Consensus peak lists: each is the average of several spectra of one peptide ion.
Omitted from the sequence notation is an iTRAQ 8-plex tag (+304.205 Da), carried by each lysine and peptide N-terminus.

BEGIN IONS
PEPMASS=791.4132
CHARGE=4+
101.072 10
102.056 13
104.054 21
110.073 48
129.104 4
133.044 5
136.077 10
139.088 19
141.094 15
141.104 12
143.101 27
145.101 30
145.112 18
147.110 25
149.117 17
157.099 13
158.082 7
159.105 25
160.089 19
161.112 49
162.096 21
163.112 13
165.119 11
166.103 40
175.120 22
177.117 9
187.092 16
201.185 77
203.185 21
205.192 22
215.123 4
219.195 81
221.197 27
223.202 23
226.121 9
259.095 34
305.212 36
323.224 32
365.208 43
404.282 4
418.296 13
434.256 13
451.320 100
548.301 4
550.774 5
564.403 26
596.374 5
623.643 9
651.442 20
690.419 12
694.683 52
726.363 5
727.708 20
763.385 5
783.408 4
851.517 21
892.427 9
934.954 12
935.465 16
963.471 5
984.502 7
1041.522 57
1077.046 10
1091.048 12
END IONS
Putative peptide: ENSQEAHEAIRPSDVNVMAESLK
Conf.: firm
Alternatives: none in contention
Mods: only the fixed ones
Elemental formula: C119[13C]14H220N38[15N]2O46S
Bond coverage: 14 of 22
From protein: DNA topoisomerase 1 (topA, P06612)
Residues: 359-381
Order taken from the database: S3-Q4, E8-D14, A19-E20
Peak assignments: 101.072 [Imm-Q], 102.056 [Imm-E], 104.054 [Imm-M], 110.073 [Imm-H], 305.212 [whole tag], 434.256 [b(1)], 451.320 [y(1)], 548.301 [b(2)], 550.774 [b(7)²⁺], 564.403 [y(2)], 623.643 [b(14)³⁺], 651.442 [y(3)], 694.683 [b(16)³⁺], 727.708 [b(17)³⁺], 763.385 [b(4)], 851.517 [y(5)], 892.427 [b(5)], 934.954 [b(14)²⁺], 935.465 [a(6)], 963.471 [b(6)], 984.502 [b(15)²⁺], 1041.522 [b(16)²⁺], 1091.048 [b(17)²⁺]

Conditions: Sample species: Escherichia coli. MS/MS fragmentation: HCD.